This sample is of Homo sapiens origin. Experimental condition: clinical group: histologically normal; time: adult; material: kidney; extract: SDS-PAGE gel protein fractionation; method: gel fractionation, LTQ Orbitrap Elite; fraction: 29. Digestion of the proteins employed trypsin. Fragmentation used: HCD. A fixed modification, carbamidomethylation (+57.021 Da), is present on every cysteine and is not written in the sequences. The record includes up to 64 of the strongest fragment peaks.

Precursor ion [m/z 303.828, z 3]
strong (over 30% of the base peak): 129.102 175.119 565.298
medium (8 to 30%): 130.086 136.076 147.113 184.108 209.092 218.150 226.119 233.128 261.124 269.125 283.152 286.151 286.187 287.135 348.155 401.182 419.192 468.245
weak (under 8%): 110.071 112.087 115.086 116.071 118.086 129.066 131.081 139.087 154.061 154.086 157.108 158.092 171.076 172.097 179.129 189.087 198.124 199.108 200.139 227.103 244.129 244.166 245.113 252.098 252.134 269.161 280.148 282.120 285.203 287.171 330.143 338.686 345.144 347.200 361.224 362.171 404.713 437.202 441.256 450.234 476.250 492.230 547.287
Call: TDKPYSAK - confident
Mods: none
Chemical formula: C40H64N10O14
Protein: Claudin-4 (CLDN4, O14493)
Protein's organism: Homo sapiens
Fragment assignments: 147.11 is y1 +K | 218.15 is y2 +A | 468.25 is y4 +YS | 565.30 is y5 +P | 283.15 is y5^2+ | 347.20 is y6^2+ +K | 404.71 is y7^2+ +D | 129.10 is y1-H2O | 130.09 is y1-NH3 | 200.14 is y2-H2O | 287.17 is y3-H2O | 450.23 is y4-H2O | 547.29 is y5-H2O | 338.69 is y6-NH3^2+ | 189.09 is a2 | 330.14 is int(PYS-H2O) | 348.16 is int(PYS) | 419.19 is int(PYSA) | 476.25 is int(KPYS) | 136.08 is Y immonium